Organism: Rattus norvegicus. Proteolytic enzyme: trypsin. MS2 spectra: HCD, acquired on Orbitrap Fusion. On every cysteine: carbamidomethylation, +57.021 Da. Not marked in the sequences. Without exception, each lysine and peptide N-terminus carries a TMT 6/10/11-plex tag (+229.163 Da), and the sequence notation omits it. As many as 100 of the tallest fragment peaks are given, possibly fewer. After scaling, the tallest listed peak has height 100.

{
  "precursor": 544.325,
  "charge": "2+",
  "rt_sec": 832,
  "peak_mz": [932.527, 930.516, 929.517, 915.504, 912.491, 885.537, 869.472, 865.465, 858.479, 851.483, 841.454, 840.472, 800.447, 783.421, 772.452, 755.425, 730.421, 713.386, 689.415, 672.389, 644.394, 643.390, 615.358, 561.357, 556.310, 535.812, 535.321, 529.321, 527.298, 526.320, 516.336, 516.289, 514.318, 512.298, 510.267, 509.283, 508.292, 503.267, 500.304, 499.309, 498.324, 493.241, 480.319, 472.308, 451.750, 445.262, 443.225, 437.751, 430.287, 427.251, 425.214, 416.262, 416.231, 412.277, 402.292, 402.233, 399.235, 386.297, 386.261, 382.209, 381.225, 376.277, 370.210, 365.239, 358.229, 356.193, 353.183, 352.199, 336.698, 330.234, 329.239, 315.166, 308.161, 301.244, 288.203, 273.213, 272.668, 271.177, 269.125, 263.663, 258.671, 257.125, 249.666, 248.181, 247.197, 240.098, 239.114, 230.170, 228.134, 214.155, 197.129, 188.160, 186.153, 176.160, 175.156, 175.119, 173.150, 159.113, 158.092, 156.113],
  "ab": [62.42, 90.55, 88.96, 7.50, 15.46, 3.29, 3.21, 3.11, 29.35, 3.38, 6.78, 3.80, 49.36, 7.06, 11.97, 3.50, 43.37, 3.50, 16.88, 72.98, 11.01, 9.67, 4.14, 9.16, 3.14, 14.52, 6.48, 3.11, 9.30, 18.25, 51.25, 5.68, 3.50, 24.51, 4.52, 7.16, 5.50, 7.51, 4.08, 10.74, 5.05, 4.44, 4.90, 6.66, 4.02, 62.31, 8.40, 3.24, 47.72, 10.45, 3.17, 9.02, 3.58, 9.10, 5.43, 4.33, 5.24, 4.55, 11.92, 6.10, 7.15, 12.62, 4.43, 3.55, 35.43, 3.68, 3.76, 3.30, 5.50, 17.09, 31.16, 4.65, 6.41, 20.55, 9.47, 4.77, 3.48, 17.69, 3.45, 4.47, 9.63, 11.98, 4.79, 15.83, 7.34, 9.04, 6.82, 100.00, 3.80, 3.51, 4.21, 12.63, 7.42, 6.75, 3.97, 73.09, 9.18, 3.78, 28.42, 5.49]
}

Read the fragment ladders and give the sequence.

At charge 2+, a precursor m/z of 544.325 gives a neutral mass of 1086.635 Da.

y ladder as read from the C-terminus, with water plus a proton (19.018) as the base:
y1 175.119: +156.101 = R
y2 288.203: +113.084 = L/I
y3 416.262: +128.059 = Q
y5 643.390: +227.128 = a gap, perhaps A + R, or L/I + N, or Q + V
y6 730.421: +87.031 = S
From the final y ion to the full peptide (MH+): 357.22 = Q with the terminal +229.16

b series (read from the N-terminus; start 1.007, a proton):
b1 358.229: +357.222 = Q with the terminal +229.16
b2 445.262: +87.033 = S
b4 672.389: +227.127 = a gap, perhaps A + R, or L/I + N, or Q + V
b5 800.447: +128.058 = Q
Spacing between the final b ion and MH+ minus water: 269.19 = a gap, perhaps L/I + R

So far the sequence reads QS(227.127 Da)QLR, with masses in place of the unread parts. Each L may be isoleucine.

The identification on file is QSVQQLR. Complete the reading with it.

VQ weighs 227.127, for the gap of 227.127.
Calculated mass 1086.635 Da; observed 1086.635 Da.

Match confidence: confident
Assigned peaks: 158.092: y1-NH3+, 175.119: y1+, 230.170: cleaved tag, 271.177: y2-NH3+, 288.203: y2+, 315.166: int(SVQ), 330.234: a1+, 356.193: int(VQQ), 358.229: b1+, 370.210: int(QQL), 399.235: y3-NH3+, 416.262: y3+, 427.251: b2-H2O+, 443.225: int(SVQQ), 445.262: b2+, 516.336: a3+, 526.320: b3-H2O+, 527.298: b3-NH3+, 535.321: p-H2O++, 535.812: p-NH3++, 643.390: y5+, 644.394: a4+, 672.389: b4+, 730.421: y6+, 772.452: a5+, 783.421: b5-NH3+, 800.447: b5+